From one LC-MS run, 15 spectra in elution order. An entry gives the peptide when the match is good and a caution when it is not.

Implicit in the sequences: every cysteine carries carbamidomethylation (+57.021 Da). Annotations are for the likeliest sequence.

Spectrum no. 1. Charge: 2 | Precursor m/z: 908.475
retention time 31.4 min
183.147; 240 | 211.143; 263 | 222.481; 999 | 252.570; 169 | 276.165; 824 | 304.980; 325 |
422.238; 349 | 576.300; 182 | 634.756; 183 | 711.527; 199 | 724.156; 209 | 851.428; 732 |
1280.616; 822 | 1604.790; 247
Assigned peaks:
276.165: y2 +TR
576.300: y5 +KGD
1280.616: y13
1604.790: y16 +PLN
851.428: y17(2+) +P
211.143: b2 +IP
183.147: a2
422.238: int(PPLN)
Proposed sequence: IPPLNPGQGPGPNKGDTR selected as M+1
Confidence: 0.90

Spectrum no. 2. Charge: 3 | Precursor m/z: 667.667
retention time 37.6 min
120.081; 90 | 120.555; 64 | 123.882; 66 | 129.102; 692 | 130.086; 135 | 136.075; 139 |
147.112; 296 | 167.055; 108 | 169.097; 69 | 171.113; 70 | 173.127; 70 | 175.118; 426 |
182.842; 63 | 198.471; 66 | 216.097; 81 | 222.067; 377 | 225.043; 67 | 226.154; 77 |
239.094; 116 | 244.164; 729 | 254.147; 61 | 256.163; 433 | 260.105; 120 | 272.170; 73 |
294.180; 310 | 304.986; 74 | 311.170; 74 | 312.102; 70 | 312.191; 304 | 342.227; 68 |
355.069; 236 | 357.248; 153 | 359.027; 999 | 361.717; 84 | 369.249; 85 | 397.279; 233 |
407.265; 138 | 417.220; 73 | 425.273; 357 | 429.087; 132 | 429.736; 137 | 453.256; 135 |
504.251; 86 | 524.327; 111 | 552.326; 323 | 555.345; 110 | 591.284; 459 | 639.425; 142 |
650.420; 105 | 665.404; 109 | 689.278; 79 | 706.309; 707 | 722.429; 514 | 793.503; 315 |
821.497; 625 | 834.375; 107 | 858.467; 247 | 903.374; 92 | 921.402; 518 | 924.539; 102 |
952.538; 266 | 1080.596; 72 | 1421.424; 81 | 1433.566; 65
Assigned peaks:
175.118: y1 +R
417.220: y4 +AGN
504.251: y5 +S
591.284: y6 +S
706.309: y7 +N(+0.98)
834.375: y8 +Q
921.402: y9 +S
453.256: b4
552.326: b5 +V
665.404: b6 +I
722.429: b7 +G
361.717: b7(2+)
821.497: b8 +V
952.538: b9 +M
1080.596: b10 +Q
689.278: y7-17
524.327: a5
793.503: a8
924.539: a9
216.097: int(SAG)
369.249: int(VIGV)
Proposed sequence: RAPQVIGVMQSQN(+0.98)SSAGNR
Confidence: 0.99

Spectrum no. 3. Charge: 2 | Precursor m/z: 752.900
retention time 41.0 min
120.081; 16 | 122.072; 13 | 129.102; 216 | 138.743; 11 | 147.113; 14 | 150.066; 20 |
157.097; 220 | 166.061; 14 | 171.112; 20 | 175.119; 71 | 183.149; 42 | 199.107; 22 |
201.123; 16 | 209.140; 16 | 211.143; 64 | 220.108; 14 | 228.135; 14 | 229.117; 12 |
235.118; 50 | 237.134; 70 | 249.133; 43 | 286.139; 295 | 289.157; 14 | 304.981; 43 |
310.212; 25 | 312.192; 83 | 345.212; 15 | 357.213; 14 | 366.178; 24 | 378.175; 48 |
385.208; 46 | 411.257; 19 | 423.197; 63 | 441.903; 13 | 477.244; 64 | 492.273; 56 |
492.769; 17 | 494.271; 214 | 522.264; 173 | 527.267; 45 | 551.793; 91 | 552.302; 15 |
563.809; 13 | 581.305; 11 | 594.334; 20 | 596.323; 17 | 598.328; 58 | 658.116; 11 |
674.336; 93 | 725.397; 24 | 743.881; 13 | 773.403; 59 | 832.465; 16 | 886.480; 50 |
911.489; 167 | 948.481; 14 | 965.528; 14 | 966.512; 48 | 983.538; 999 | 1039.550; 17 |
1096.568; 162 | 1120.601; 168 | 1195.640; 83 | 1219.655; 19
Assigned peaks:
175.119: y1 +R
289.157: y2 +N
527.267: y4 +HT
674.336: y5 +F
773.403: y6 +V
886.480: y7 +L
983.538: y8 +P
492.273: y8(2+)
1120.601: y9 +H
1219.655: y10 +V
157.097: b2 +GV
286.139: b3 +E
385.208: b4 +V
522.264: b5 +H
965.528: y8-18
966.512: y8-17
551.793: y9-18(2+)
129.102: a2
357.213: a4
494.271: a5
183.149: int(PL-28)
201.123: int(VE-28)
209.140: int(VH-28)
211.143: int(PL)
229.117: int(VE)
235.118: int(HP)
237.134: int(VH)
310.212: int(PLV)
366.178: int(EVH)
594.334: int(PLVFH)
120.081: imm F
Proposed sequence: GVEVHPLVFHTNR
Confidence: 0.99

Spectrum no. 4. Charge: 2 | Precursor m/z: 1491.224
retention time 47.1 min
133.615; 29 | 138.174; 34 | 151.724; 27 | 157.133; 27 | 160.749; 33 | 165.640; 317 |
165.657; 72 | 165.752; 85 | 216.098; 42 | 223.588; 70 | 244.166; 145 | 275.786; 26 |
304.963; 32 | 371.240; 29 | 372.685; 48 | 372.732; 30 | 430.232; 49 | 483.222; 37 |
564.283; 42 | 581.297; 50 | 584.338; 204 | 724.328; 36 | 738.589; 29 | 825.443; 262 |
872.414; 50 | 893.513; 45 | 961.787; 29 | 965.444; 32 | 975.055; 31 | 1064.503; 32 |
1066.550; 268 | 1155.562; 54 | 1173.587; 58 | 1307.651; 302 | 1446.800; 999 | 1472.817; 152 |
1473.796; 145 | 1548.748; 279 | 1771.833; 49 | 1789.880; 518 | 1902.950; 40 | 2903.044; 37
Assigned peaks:
244.166: y2 +PK
584.338: y6
825.443: y9 +PGS
1066.550: y12 +PGS
1307.651: y15 +PGS
1548.748: y18 +PGS
1789.880: y21 +PGS
1902.950: y22 +L
216.098: b2 +TN
430.232: b4 +LT
1771.833: y21-18
872.414: b9-18
1173.587: b12-18
Proposed sequence: TNLTSQSSATSLPGSPGSPGSPGSPGSPGSVPK selected as M+1
Confidence: 0.90

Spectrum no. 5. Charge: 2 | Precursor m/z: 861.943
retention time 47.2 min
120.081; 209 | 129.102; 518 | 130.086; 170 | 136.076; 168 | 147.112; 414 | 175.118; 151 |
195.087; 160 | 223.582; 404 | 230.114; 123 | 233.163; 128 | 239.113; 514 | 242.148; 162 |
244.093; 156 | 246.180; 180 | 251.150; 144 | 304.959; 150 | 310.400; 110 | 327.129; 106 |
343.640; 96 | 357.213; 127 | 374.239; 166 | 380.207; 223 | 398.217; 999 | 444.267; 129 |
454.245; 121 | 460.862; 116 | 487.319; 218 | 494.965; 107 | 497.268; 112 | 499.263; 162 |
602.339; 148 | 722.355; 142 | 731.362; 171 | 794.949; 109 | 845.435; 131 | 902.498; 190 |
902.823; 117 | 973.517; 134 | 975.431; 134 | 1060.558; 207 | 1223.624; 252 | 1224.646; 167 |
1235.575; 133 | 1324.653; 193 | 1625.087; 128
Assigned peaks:
147.112: y1 +K
246.180: y2 +V
374.239: y3 +Q
487.319: y4 +L
602.339: y5 +D
902.498: y8 +ATQ
973.517: y9 +A
1060.558: y10 +S
1223.624: y11 +Y
1324.653: y12 +T
731.362: y13(2+) +H
398.217: b3 +FLH
499.263: b4 +T
1235.575: b11
129.102: y1-18
130.086: y1-17
357.213: y3-17
722.355: y13-18(2+)
380.207: b3-18
233.163: a2
230.114: int(TQ)
239.113: int(HT)
242.148: int(LQ)
244.093: int(QD)
251.150: int(LH)
120.081: imm F
136.076: imm Y
Proposed sequence: FLHTYSAATQDLQVK selected as M+1
Confidence: 0.99

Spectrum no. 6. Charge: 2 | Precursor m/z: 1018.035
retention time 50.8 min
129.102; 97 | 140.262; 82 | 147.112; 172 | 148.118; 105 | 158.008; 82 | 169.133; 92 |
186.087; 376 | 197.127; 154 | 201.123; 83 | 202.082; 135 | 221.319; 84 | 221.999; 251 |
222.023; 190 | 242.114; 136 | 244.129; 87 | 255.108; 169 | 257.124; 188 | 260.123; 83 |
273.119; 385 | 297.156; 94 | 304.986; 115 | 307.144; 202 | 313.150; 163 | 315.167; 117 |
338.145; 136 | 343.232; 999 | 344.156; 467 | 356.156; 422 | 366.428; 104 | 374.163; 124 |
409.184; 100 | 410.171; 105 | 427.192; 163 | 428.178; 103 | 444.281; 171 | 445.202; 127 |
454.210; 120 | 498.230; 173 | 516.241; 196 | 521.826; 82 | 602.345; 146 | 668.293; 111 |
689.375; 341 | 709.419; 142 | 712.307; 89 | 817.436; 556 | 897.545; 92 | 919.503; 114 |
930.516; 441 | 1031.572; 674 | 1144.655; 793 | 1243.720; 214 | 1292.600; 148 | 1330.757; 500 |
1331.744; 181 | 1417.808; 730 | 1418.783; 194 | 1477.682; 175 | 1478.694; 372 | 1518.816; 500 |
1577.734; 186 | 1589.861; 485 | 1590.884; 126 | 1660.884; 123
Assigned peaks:
147.112: y1 +K
343.232: y3 +PV
444.281: y4 +T
602.345: y6 +SA
689.375: y7 +S
817.436: y8 +Q
930.516: y9 +I
1031.572: y10 +T
1144.655: y11 +L
1243.720: y12 +V
1330.757: y13 +S
1417.808: y14 +S
1518.816: y15 +T
1589.861: y16 +A
1660.884: y17 +A
186.087: b2 +AN
273.119: b3 +S
374.163: b4 +T
445.202: b5 +A
516.241: b6 +A
129.102: y1-18
255.108: b3-18
356.156: b4-18
427.192: b5-18
428.178: b5-17
498.230: b6-18
169.133: int(PV-28)
197.127: int(PV)
202.082: int(NS)
242.114: int(STA-18)
244.129: int(TAA)
260.123: int(STA)
Proposed sequence: ANSTAATSSVLTIQSSATPVK selected as M+1
Confidence: 0.99

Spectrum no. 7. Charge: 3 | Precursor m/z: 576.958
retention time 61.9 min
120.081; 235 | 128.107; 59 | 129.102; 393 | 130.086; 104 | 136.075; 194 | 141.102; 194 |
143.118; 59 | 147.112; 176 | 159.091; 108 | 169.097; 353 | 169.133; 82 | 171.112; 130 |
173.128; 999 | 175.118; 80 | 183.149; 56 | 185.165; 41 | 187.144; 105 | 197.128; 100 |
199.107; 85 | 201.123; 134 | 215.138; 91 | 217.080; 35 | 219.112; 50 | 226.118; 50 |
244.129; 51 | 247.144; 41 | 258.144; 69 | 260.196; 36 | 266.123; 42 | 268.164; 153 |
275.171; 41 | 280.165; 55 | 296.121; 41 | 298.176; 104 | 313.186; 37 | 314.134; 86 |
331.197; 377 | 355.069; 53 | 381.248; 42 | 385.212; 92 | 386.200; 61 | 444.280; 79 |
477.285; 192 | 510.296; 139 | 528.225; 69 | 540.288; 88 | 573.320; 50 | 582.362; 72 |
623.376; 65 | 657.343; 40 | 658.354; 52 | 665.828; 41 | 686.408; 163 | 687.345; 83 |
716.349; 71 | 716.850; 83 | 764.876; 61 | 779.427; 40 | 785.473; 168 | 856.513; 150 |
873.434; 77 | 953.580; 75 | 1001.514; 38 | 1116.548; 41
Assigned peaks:
147.112: y1 +K
275.171: y2 +Q
540.288: y4 +HQ
687.345: y5 +F
873.434: y6 +W
1001.514: y7 +K
1116.548: y8 +D
665.828: y10(2+) +DV
716.349: y11(2+) +T
764.876: y12(2+) +P
201.123: b2 +SL
298.176: b3 +P
129.102: y1-18
130.086: y1-17
258.144: y2-17
386.200: y3-17
280.165: b3-18
173.128: a2
296.121: int(PTD-18)
314.134: int(PTD)
528.225: int(PTDVD)
120.081: imm F
159.091: imm W
716.850: y11(2+) 13C
Proposed sequence: SLPTDVDKWFHQQK
Confidence: 0.99

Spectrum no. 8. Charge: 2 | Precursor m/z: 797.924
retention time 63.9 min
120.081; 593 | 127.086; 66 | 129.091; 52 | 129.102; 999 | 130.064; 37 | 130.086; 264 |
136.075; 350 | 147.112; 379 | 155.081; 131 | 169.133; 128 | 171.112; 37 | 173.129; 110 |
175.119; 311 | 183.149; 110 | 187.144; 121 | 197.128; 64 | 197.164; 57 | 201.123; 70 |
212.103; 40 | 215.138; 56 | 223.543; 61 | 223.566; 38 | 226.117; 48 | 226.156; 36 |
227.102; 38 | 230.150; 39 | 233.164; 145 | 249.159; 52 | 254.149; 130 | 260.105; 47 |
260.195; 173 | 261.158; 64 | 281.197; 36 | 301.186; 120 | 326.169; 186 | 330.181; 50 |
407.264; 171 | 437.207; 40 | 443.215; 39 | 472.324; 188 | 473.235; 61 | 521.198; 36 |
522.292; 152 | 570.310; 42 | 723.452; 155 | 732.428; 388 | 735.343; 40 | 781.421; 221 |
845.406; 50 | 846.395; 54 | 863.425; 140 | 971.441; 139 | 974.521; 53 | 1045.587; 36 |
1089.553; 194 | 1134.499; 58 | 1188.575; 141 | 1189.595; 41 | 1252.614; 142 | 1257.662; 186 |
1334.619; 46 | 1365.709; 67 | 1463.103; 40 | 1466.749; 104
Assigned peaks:
147.112: y1 +K
260.195: y2 +L
407.264: y3 +F
522.292: y4 +D
732.428: y6 +PI
974.521: y8 +NQ
1089.553: y9 +N(+0.98)
1252.614: y10 +Y
1365.709: y11 +L
1466.749: y12 +T
230.150: b2 +KT
863.425: b7
1188.575: b10 +PID
129.102: y1-18
130.086: y1-17
845.406: b7-18
846.395: b7-17
187.144: int(TL-28)
197.128: int(TL-18)
215.138: int(TL)
226.117: int(QP)
233.164: int(FL-28)
261.158: int(FL)
326.169: int(PID)
473.235: int(PIDF)
521.198: int(YN(+0.98)NQ)
120.081: imm F
136.075: imm Y
Proposed sequence: KTLYN(+0.98)NQPIDFLK
Confidence: 0.95

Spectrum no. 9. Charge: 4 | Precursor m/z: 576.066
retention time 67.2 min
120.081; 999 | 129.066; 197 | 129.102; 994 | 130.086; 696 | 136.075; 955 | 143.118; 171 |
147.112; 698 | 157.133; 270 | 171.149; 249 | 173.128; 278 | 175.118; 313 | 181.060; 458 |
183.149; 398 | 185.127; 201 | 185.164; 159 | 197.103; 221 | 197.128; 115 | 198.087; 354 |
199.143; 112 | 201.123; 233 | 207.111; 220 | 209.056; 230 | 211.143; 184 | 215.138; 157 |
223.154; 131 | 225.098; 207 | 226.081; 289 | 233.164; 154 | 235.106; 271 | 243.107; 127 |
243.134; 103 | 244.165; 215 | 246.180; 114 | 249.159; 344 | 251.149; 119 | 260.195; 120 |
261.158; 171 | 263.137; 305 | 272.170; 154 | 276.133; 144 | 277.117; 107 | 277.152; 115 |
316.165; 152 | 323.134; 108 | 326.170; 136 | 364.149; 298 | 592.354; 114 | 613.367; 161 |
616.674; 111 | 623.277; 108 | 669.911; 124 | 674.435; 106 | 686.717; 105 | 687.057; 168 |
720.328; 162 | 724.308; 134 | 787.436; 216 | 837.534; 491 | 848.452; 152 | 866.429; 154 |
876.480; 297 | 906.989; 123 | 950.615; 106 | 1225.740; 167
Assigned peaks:
147.112: y1 +K
246.180: y2 +V
837.534: y8
950.615: y9 +L
1225.740: y11 +FQ
613.367: y11(2+)
669.911: y12(2+) +I
616.674: y16(3+)
686.717: y18(3+) +PL
243.107: b2 +QN
129.102: y1-18
130.086: y1-17
225.098: b2-18
226.081: b2-17
323.134: b3-17
326.170: int(PLD)
592.354: int(PVRPAA)
720.328: int(PLDEQH)
120.081: imm F
687.057: y18(3+) 13C
Proposed sequence: QNPLDEQHIFQLPVRPAAVK selected as M+1
Confidence: 0.90

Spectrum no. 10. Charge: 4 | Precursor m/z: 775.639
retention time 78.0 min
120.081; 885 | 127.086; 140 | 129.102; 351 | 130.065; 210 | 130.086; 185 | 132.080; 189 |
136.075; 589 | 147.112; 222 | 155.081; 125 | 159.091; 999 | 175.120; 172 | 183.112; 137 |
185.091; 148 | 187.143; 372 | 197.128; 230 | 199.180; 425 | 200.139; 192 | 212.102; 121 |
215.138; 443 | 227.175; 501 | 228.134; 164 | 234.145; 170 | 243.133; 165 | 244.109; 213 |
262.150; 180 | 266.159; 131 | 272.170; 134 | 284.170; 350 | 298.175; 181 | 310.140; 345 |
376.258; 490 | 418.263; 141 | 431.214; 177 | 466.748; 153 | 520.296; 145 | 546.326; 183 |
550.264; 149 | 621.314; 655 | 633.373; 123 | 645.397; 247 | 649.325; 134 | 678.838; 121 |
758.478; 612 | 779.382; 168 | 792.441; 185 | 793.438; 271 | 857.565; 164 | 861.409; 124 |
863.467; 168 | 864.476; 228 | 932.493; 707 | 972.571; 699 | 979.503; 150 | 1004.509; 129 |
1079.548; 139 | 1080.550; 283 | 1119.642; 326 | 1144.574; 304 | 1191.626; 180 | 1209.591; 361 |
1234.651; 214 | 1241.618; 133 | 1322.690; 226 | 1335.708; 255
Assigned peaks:
147.112: y1 +K
284.170: y2 +H
520.296: y4 +HV
633.373: y5 +I
932.493: y8 +PSD
466.748: y8(2+)
1144.574: y10 +PD
1241.618: y11 +P
621.314: y11(2+)
779.382: y15(2+)
228.134: b2 +QV
1191.626: b10
129.102: y1-18
130.086: y1-17
266.159: y2-18
1004.509: b8-17
200.139: a2
212.102: int(GGP)
310.140: int(PPD)
649.325: int(PSDIHV)
120.081: imm F
136.075: imm Y
159.091: imm W
Proposed sequence: QVFKELEFLGWYTTGGPPDPSDIHVHK selected as M+2
Confidence: 0.90

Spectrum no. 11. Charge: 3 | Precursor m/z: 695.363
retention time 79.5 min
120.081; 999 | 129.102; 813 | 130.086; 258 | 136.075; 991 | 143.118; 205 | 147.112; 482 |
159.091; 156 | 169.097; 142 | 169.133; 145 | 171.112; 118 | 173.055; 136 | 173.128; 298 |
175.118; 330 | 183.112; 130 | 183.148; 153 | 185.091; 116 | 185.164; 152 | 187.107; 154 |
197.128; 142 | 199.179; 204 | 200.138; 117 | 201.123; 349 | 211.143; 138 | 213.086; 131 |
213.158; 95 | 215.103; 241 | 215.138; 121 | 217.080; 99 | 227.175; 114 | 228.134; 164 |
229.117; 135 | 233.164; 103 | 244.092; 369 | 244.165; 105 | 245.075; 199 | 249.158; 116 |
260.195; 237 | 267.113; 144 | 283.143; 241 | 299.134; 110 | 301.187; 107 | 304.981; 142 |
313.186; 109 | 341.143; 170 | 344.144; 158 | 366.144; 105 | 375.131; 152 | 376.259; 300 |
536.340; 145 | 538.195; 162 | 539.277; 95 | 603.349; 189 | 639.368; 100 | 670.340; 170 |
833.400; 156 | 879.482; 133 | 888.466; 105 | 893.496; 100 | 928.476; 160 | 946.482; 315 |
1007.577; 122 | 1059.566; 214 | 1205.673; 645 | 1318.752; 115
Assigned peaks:
147.112: y1 +K
260.195: y2 +I
536.340: y4 +YL
893.496: y7 +ELD
1205.673: y10 +PSK
1318.752: y11 +L
928.476: y16(2+)
228.134: b3 +GGL
129.102: y1-18
130.086: y1-17
200.138: a3
244.092: int(N(+0.98)GA)
313.186: int(PSK)
366.144: int(AMY)
375.131: int(N(+0.98)GAM)
670.340: int(PSKELD)
136.075: imm Y
Proposed sequence: GGLN(+0.98)GAMYLPSKELDYLIK selected as M+1
Confidence: 0.85

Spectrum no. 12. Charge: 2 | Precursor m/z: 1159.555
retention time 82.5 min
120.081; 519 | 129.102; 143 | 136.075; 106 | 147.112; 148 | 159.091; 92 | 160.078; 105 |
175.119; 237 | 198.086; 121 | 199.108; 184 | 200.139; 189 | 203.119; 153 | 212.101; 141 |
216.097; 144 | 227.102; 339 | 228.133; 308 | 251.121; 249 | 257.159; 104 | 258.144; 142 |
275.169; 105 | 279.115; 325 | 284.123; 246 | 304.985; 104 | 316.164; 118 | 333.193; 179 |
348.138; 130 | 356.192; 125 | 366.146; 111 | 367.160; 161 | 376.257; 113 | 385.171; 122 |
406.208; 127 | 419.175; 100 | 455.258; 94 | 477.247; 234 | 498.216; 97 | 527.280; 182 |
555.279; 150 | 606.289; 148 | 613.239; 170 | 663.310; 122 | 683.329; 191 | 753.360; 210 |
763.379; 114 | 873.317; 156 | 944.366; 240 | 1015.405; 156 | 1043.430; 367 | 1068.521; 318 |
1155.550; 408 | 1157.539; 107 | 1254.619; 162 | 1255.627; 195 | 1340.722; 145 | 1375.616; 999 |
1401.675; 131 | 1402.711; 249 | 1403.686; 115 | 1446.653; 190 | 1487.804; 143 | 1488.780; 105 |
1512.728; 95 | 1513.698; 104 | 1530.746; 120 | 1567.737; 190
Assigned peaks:
147.112: y1 +K
275.169: y2 +Q
406.208: y3 +M
477.247: y4 +A
606.289: y5 +E
753.360: y6 +F
1068.521: y9 +PFA
1155.550: y10 +S
1254.619: y11 +V
1401.675: y12 +F
129.102: y1-18
257.159: y2-18
258.144: y2-17
1512.728: y13-17
198.086: int(GTG-18)
216.097: int(GTG)
284.123: int(PEG)
316.164: int(PFA)
385.171: int(TPEG)
555.279: int(PEGTGL)
663.310: int(PFAFEA)
120.081: imm F
1255.627: y11 13C
Proposed sequence: MTPEGTGLQFVSPFAFEAMQK selected as M+2
Confidence: 0.98

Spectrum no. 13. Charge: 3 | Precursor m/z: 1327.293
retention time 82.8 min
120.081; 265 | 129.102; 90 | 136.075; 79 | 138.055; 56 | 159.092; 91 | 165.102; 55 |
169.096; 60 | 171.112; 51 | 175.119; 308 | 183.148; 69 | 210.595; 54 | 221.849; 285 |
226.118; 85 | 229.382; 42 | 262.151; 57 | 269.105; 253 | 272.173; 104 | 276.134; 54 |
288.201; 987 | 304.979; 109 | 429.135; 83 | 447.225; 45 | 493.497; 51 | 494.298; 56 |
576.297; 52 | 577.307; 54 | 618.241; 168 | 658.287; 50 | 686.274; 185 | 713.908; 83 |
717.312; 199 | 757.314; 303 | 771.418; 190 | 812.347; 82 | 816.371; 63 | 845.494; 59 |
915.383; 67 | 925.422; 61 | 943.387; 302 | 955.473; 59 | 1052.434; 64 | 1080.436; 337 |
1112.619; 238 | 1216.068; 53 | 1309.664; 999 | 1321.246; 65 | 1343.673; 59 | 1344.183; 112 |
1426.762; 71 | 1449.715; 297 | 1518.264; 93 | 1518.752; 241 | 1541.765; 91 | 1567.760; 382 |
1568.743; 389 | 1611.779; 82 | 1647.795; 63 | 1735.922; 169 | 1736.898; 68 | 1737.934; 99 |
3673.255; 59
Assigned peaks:
175.119: y1 +R
288.201: y2 +L
713.908: y11(2+)
771.418: y12(2+) +D
1343.673: y23(2+)
1449.715: y25(2+) +PD
1518.264: y26(2+) +H
269.105: b2 +MH
429.135: b3 +C
686.274: b6 +SGL
757.314: b7 +A
943.387: b8 +W
1080.436: b9 +H
159.092: imm W
1344.183: y23(2+) 13C
Proposed sequence: MHCSGLAWHPDVATQMVLASEDDRLPVIQMWDLR selected as M+2
Confidence: 0.60
Could also be: MHCSGLAWHPDVATQ(+0.98)MVLASEDDRLPVIQMWDLR selected as M+1 (prob. 0.30)
A deamidated peptide is hard to tell from a heavier isotope of the unmodified one.

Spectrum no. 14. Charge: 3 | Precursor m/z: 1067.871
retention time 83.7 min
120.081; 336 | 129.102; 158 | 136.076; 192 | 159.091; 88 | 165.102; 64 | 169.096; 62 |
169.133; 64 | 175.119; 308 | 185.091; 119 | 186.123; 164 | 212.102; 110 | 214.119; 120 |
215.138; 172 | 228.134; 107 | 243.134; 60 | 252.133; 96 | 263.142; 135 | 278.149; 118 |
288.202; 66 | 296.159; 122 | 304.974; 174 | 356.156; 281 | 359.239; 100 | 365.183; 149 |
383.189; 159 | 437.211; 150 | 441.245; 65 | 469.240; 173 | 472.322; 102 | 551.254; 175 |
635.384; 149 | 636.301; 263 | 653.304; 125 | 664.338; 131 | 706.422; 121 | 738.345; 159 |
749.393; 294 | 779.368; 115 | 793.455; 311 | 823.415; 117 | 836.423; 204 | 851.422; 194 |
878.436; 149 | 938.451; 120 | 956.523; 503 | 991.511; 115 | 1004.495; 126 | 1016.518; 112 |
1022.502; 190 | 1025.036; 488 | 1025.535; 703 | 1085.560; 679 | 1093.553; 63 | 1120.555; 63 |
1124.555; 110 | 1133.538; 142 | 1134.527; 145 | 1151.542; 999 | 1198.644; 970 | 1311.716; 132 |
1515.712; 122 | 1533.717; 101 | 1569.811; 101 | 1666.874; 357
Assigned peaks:
175.119: y1 +R
288.202: y2 +I
359.239: y3 +A
472.322: y4 +L
635.384: y5 +Y
706.422: y6 +A
793.455: y7 +S
956.523: y8 +Y
1085.560: y9 +E
1198.644: y10 +L
1311.716: y11 +I
1569.811: y14 +SGN
1666.874: y15 +P
1025.036: y19(2+)
214.119: b2 +NV
636.301: b6
749.393: b7 +L
836.423: b8 +S
1022.502: b9 +W
1151.542: b10 +E
1533.717: b14
1016.518: y19-17(2+)
1004.495: b9-18
1133.538: b10-18
1134.527: b10-17
1515.712: b14-18
186.123: a2
185.091: int(SP)
215.138: int(LE-28)
228.134: int(NI)
243.134: int(LE)
278.149: int(PPT-18)
296.159: int(PPT)
356.156: int(PSGN)
383.189: int(PPTS)
469.240: int(PSGNI)
136.076: imm Y
159.091: imm W
1025.535: y19(2+) 13C
Proposed sequence: NVDGIHLSWEPPTSPSGNILEYSAYLAIR selected as M+2
Confidence: 0.99

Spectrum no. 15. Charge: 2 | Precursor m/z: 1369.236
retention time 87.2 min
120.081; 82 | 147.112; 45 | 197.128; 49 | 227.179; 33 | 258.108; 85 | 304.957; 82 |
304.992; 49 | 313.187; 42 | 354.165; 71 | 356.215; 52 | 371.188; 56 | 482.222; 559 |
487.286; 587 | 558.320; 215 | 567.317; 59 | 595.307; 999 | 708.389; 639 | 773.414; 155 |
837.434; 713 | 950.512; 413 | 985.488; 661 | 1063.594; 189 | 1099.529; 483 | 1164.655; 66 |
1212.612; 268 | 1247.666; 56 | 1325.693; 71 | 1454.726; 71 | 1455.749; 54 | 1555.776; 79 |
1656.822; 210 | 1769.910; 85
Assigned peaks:
147.112: y1 +K
487.286: y5
558.320: y6 +A
773.414: y8 +SQ
985.488: y10 +PD
1099.529: y11 +N
1212.612: y12 +L
1325.693: y13 +I
1454.726: y14 +E
1555.776: y15 +T
1656.822: y16 +T
1769.910: y17 +L
371.188: b3 +QIE
354.165: b3-17
482.222: b4-17
595.307: b5-17
708.389: b6-17
837.434: b7-17
950.512: b8-17
1063.594: b9-17
1164.655: b10-17
258.108: int(EQ)
356.215: int(LLE)
Proposed sequence: QIEQLLELLTTEILNPDSQAPSGVK selected as M+1
Confidence: 0.98

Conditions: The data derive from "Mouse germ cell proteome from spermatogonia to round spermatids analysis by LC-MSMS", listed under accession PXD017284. The sample derives from Mus musculus. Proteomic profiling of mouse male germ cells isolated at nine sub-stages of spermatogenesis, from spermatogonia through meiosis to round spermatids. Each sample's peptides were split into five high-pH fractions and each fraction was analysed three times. Sample details: material: male germ cells; fraction: fraction 4. Proteins were digested with trypsin. How were the spectra acquired? On Q Exactive HF, using HCD.